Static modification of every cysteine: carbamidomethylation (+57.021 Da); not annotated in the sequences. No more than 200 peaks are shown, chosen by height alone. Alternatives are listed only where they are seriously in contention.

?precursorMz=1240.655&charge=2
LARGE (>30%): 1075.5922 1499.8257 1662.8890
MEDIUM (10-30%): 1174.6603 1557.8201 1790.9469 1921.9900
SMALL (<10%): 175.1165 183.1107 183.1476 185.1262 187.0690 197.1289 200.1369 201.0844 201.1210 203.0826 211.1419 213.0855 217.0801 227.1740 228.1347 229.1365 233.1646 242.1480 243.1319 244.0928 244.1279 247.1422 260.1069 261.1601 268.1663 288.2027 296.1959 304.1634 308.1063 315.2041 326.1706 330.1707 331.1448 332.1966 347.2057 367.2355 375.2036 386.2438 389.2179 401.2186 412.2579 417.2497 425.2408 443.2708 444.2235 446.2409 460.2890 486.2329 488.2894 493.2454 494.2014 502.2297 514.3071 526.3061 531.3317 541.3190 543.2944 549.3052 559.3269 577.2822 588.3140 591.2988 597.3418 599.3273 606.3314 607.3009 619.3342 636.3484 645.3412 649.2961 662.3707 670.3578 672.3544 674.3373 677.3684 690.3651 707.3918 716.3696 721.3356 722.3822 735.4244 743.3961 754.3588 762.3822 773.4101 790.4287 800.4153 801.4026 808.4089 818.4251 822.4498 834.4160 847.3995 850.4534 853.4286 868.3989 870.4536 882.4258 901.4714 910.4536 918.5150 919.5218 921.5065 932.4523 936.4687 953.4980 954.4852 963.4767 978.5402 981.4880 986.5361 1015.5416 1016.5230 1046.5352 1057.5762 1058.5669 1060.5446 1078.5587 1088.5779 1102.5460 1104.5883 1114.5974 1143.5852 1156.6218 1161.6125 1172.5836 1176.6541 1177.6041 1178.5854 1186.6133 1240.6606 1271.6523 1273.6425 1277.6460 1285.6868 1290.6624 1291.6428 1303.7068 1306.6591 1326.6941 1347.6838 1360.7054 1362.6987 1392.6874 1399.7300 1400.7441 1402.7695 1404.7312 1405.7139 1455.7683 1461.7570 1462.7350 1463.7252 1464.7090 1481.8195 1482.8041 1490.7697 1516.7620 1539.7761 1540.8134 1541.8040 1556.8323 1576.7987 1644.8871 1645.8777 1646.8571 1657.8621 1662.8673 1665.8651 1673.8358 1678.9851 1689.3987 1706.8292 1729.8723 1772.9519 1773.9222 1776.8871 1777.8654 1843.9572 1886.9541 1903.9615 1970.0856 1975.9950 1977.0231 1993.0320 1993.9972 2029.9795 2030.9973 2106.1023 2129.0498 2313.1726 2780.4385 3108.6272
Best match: AGVFLAMQYPVEVPGVSVSNFLR
Confidence in the match: 0.99
Alternative assignments: none in contention
Modified residues: none | Molecular formula: C115H178N28O31S | Theoretical neutral mass: 2479.2934 Da | Intensity explained: 72% | Backbone bonds with an ion: 16 of 22 | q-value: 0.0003 | Protein: ABC transporter domain-containing protein (SRIMR7_31535, A0ABY3Z8R0) | Position in protein: 84-106 | Species: Streptomyces rimosus | Precursor neutral mass: 2479.295 Da | Residues whose order the peaks leave open: A1-V3, G15-V16, S17-V18, S19-F21
Labelled peaks: 175.1165 -> y_1, 197.1289 -> internal PV, 200.1369 -> a_3, 228.1347 -> b_3, 229.1365 -> b_3 M+1, 233.1646 -> internal FL-CO, 244.1279 -> internal GVS, 260.1069 -> internal MQ, 261.1601 -> internal FL, 288.2027 -> y_2, 326.1706 -> internal PVE, 331.1448 -> internal AMQ, 332.1966 -> internal FLA, 347.2057 -> a_4, 375.2036 -> b_4, 417.2497 -> internal GVFL, 425.2408 -> internal PVEV, 488.2894 -> b_5, 531.3317 -> a_6, 541.3190 -> b_6-H2O, 559.3269 -> b_6, 636.3484 -> y_5, 662.3707 -> a_7, 672.3544 -> b_7-H2O, 690.3651 -> b_7, 790.4287 -> a_8, 800.4153 -> b_8-H2O, 801.4026 -> b_8-NH3, 818.4251 -> b_8, 822.4498 -> y_7, 953.4980 -> a_9, 963.4767 -> b_9-H2O, 978.5402 -> y_9, 981.4880 -> b_9, 1057.5762 -> y_10-H2O, 1058.5669 -> y_10-NH3, 1075.5922 -> y_10, 1174.6603 -> y_11, 1177.6041 -> b_11, 1240.6606 -> precursor++, 1285.6868 -> y_12-H2O, 1303.7068 -> y_12, 1306.6591 -> b_12, 1402.7695 -> y_13, 1405.7139 -> b_13, 1481.8195 -> y_14-H2O, 1482.8041 -> y_14-NH3, 1499.8257 -> y_14, 1644.8871 -> y_15-H2O, 1645.8777 -> y_15-H2O M+1, 1662.8890 -> y_15, 1772.9519 -> y_16-H2O, 1773.9222 -> y_16-NH3, 1790.9469 -> y_16, 1903.9615 -> y_17-H2O, 1921.9900 -> y_17, 1975.9950 -> y_18-NH3, 1993.0320 -> y_18, 2106.1023 -> y_19

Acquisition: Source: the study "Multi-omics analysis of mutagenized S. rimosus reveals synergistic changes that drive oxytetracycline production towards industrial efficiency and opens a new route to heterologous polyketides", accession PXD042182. Organism of origin: Streptomyces rimosus subsp. rimosus. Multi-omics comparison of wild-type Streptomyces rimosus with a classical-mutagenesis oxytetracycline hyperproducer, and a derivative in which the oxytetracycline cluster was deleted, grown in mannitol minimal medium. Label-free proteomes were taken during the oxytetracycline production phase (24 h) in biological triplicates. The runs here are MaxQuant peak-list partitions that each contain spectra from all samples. Recorded for this sample: material: cells. The proteins underwent trypsin digestion. MS/MS acquired on Q Exactive HF. Processing: isotope clusters collapsed and converted to charge 1; other peaks left as measured.